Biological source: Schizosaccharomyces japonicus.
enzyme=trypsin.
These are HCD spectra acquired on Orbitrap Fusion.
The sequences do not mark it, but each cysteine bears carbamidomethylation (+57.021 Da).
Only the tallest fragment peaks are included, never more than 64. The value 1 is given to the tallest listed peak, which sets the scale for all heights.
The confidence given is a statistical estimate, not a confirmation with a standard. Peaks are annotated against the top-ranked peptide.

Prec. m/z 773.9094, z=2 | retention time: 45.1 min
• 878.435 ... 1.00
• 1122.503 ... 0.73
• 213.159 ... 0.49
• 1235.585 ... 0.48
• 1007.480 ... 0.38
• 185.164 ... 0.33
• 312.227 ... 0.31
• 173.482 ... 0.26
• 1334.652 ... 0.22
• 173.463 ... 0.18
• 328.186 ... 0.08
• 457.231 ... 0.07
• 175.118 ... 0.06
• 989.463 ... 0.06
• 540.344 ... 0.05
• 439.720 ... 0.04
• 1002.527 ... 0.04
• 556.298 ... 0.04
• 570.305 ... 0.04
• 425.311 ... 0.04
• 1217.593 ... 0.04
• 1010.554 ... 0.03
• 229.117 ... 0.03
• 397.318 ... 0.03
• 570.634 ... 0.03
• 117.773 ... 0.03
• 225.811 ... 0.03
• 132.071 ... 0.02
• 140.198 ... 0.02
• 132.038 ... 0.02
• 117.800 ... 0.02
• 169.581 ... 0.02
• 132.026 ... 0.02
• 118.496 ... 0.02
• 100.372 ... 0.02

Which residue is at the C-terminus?
Residue: arginine (R).

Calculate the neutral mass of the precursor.
Taking the proton mass 1.00728 off the m/z and then multiplying by 2 gives 1545.804 Da.

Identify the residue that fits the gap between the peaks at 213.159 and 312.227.
The step is 99.068; valine (V) has residue mass 99.068 and matches it.

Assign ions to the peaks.
y1 (175.118), y7 (878.435), y7++ (439.720), y8 (1007.480), y9 (1122.503), y10 (1235.585), y11 (1334.652), b2 (213.159), b3 (312.227), b4 (425.311), y8-H2O (989.463), a2 (185.164), a4 (397.318), int LD (229.117), int VLD (328.186), int VLDE (457.231)

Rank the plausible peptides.
VIVLDEPTNYLDR [confident, 99%]

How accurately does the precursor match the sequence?
Calculated m/z 773.9092 implies an error of +0.2 ppm.

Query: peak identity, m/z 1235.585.
The peak at m/z 1235.585 belongs to y10, i.e. the last 10 residues (LDEPTNYLDR), charge 1+.

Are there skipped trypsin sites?
None were missed.

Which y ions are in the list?
y1, y7, y8, y9, y10 and y11.